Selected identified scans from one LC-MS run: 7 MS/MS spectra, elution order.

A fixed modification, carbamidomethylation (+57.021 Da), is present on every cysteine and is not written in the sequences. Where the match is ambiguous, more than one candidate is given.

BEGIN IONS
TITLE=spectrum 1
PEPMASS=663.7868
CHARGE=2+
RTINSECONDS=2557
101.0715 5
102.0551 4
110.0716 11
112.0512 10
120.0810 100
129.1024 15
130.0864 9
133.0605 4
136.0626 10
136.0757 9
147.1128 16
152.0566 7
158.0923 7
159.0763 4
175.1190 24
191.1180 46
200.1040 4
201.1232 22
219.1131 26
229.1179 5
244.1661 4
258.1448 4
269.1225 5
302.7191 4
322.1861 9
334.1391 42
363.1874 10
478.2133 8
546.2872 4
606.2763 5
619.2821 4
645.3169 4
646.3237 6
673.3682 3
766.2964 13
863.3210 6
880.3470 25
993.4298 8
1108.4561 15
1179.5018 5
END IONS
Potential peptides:
#1 FADINCQDSEK (prob. 99%)
Formula: C54H83N15O22S | Monoisotopic mass: 1325.5558 Da | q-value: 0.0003 | Species: Caenorhabditis elegans | Precursor neutral mass: 1325.559 Da | Residues whose order the peaks leave open: S9-E10
Assignments: 101.0715 -> imm(Q), 102.0551 -> imm(E), 120.0810 -> imm(F), 129.1024 -> y1-H2O, 130.0864 -> y1-NH3, 147.1128 -> y1, 191.1180 -> a2, 201.1232 -> internal-DI-CO, 219.1131 -> b2, 229.1179 -> internal-DI, 258.1448 -> y2-H2O, 334.1391 -> b3, 363.1874 -> y3, 478.2133 -> y4, 606.2763 -> y5, 766.2964 -> y6, 863.3210 -> y7-NH3, 880.3470 -> y7, 993.4298 -> y8, 1108.4561 -> y9, 1179.5018 -> y10

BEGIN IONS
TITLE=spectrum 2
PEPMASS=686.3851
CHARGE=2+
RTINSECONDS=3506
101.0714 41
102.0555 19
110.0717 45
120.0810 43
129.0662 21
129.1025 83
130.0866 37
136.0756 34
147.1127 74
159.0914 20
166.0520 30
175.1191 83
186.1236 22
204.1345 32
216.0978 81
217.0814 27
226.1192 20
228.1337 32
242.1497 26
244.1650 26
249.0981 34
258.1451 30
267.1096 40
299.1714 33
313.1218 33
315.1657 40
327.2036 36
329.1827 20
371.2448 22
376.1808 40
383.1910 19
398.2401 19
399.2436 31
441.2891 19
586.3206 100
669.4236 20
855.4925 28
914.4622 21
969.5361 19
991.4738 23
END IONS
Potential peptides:
#1 TRLELLENQQK (prob. 90%)
Formula: C58H102N18O20 | Monoisotopic mass: 1370.7518 Da | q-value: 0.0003 | Precursor neutral mass: 1370.756 Da | Residues whose order the peaks leave open: T1-L3, E4-E7
Assignments: 101.0714 -> imm(Q), 102.0555 -> imm(E), 129.1025 -> y1-H2O, 130.0866 -> y1-NH3, 147.1127 -> y1, 258.1451 -> y2-NH3, 371.2448 -> b3, 855.4925 -> b7, 969.5361 -> b8

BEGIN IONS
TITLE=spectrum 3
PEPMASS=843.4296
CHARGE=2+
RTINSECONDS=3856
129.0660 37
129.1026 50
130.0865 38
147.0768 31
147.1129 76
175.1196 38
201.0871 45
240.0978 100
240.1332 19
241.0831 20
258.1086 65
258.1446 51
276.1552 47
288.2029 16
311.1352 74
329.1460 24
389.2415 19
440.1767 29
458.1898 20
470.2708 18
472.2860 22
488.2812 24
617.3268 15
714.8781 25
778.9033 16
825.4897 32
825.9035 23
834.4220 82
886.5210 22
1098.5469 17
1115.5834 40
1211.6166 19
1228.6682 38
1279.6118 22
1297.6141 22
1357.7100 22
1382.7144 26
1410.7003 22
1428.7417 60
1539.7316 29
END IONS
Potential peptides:
#1 EQAEINDRLNNLEK (prob. 99%)
Formula: C69H116N22O27 | Monoisotopic mass: 1684.8380 Da | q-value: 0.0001 | Species: Caenorhabditis elegans | Precursor neutral mass: 1684.845 Da | Residues whose order the peaks leave open: N6-D7, R8-L9
Assignments: 129.1026 -> y1-H2O, 130.0865 -> y1-NH3, 147.1129 -> y1, 201.0871 -> internal-AE, 240.0978 -> b2-H2O, 241.0831 -> b2-NH3, 258.1086 -> b2, 258.1446 -> y2-H2O, 276.1552 -> y2, 311.1352 -> b3-H2O, 329.1460 -> b3, 389.2415 -> y3, 440.1767 -> b4-H2O, 458.1898 -> b4, 617.3268 -> y5, 714.8781 -> y12^2, 778.9033 -> y13^2, 834.4220 -> prec-H2O^2, 886.5210 -> y7, 1098.5469 -> y9-NH3, 1115.5834 -> y9, 1228.6682 -> y10, 1279.6118 -> b11-H2O, 1297.6141 -> b11, 1357.7100 -> y11, 1382.7144 -> a12, 1410.7003 -> b12, 1428.7417 -> y12, 1539.7316 -> b13

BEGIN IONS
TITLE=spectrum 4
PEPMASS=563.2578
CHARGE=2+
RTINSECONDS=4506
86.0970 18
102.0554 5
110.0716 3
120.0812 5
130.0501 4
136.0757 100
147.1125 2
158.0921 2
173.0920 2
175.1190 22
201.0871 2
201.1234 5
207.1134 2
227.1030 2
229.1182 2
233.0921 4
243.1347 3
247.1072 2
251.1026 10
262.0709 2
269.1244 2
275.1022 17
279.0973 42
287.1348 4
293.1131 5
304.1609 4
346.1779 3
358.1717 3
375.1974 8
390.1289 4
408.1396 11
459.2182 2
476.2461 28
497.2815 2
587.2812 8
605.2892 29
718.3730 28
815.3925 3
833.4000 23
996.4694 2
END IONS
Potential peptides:
#1 [Acetyl]-SYDLETAER (prob. 99%)
Formula: C47H72N12O20 | Monoisotopic mass: 1124.4986 Da | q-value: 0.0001 | Species: Caenorhabditis elegans | Precursor neutral mass: 1124.501 Da | Residues whose order the peaks leave open: none
Assignments: 86.0970 -> imm(L/I), 102.0554 -> a1, 130.0501 -> b1, 136.0757 -> imm(Y), 158.0921 -> y1-NH3, 173.0920 -> internal-TA, 175.1190 -> y1, 201.0871 -> internal-AE, 201.1234 -> internal-DL-CO, 229.1182 -> internal-DL, 243.1347 -> internal-LE, 251.1026 -> internal-YD-CO, 275.1022 -> b2-H2O, 279.0973 -> internal-YD, 287.1348 -> y2-NH3, 293.1131 -> b2, 304.1609 -> y2, 358.1717 -> y3-NH3, 375.1974 -> y3, 390.1289 -> b3-H2O, 408.1396 -> b3, 459.2182 -> y4-NH3, 476.2461 -> y4, 587.2812 -> y5-H2O, 605.2892 -> y5, 718.3730 -> y6, 815.3925 -> y7-H2O, 833.4000 -> y7, 996.4694 -> y8

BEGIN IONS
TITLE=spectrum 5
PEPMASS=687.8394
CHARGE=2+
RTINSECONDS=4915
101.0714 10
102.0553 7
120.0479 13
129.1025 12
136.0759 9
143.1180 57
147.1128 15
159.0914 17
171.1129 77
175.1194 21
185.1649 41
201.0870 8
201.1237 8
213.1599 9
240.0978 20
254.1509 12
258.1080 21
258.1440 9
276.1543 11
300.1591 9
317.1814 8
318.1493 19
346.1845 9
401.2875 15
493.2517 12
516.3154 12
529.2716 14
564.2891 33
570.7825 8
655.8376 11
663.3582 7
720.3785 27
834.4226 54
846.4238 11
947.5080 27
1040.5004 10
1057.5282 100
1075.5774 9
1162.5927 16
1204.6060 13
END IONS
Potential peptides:
#1 GLM[Oxidation]PNTNDDLLR (prob. 99%)
Formula: C56H95N17O21S | Monoisotopic mass: 1373.6609 Da | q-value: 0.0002 | Species: Caenorhabditis elegans | Precursor neutral mass: 1373.664 Da | Residues whose order the peaks leave open: G1-L2, P4-D8
Assignments: 143.1180 -> a2, 171.1129 -> b2, 175.1194 -> y1, 254.1509 -> b3-CH4SO, 318.1493 -> b3, 401.2875 -> y3, 516.3154 -> y4, 529.2716 -> y9^2, 655.8376 -> prec-CH4SO^2, 1040.5004 -> y9-NH3, 1057.5282 -> y9
Probable co-eluting peptide: AVEQLNGVAFNGR (2+), giving 346.1845 -> y3, 493.2517 -> y4, 564.2891 -> y5, 663.3582 -> y6, 720.3785 -> y7, 834.4226 -> y8, 947.5080 -> y9, 1204.6060 -> y11

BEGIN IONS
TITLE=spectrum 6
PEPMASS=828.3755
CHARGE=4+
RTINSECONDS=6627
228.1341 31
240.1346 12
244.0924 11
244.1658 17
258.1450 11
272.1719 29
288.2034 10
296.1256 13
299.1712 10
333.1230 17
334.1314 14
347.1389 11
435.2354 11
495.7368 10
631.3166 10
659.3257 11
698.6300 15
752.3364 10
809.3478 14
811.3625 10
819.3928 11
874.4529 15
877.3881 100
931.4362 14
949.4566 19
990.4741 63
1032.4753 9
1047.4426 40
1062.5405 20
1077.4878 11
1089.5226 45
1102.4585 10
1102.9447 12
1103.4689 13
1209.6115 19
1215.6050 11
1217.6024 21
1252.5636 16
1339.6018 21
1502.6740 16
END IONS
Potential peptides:
#1 VRPYDMDIVQPSEYDYSYGTGSQSHYPR (prob. 99%)
Formula: C146H208N38O49S | Monoisotopic mass: 3309.4673 Da | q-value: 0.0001 | Species: Caenorhabditis elegans | Precursor neutral mass: 3309.473 Da | Residues whose order the peaks leave open: V1-D5, M6-D7, P11-Y14, Y18-G19, G21-Q23, S24-H25, P27-R28
Assignments: 228.1341 -> internal-VQ, 272.1719 -> y2, 435.2354 -> y3, 495.7368 -> b8^2, 631.3166 -> b5, 659.3257 -> y5, 698.6300 -> y18^3, 809.3478 -> y14^2, 877.3881 -> b7, 931.4362 -> y8, 990.4741 -> b8, 1032.4753 -> y9, 1047.4426 -> y18^2, 1089.5226 -> b9, 1102.4585 -> y19-H2O^2, 1102.9447 -> y19-NH3^2, 1217.6024 -> b10, 1252.5636 -> y11, 1339.6018 -> y12, 1502.6740 -> y13

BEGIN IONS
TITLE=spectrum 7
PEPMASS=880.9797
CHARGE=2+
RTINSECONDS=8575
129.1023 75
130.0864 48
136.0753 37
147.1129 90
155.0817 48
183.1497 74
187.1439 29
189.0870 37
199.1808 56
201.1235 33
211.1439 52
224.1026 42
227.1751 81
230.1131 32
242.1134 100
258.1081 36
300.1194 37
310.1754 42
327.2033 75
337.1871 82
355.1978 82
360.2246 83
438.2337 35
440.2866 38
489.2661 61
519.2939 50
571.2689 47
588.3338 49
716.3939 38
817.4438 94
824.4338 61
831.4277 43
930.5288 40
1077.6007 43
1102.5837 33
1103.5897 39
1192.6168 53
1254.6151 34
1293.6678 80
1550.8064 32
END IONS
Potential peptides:
#1 LPGSLTDFITQVENVK (prob. 99%)
Formula: C79H129N19O26 | Monoisotopic mass: 1759.9356 Da | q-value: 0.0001 | Species: Caenorhabditis elegans | Precursor neutral mass: 1759.945 Da | Residues whose order the peaks leave open: G3-S4, N14-V15
Assignments: 129.1023 -> y1-H2O, 130.0864 -> y1-NH3, 147.1129 -> y1, 155.0817 -> internal-PG, 183.1497 -> a2, 201.1235 -> internal-SL, 211.1439 -> b2, 224.1026 -> internal-PGS-H2O, 230.1131 -> internal-TQ, 242.1134 -> internal-PGS, 327.2033 -> a4, 337.1871 -> b4-H2O, 355.1978 -> b4, 360.2246 -> y3, 489.2661 -> y4, 571.2689 -> internal-PGSLTD, 588.3338 -> y5, 716.3939 -> y6, 817.4438 -> y7, 824.4338 -> y15^2, 831.4277 -> b8, 930.5288 -> y8, 1077.6007 -> y9, 1192.6168 -> y10, 1293.6678 -> y11, 1550.8064 -> y14

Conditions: Species in the dataset: Caenorhabditis elegans and Homo sapiens. Digested with trypsin. Fragmentation by HCD; spectra measured on Q Exactive HF.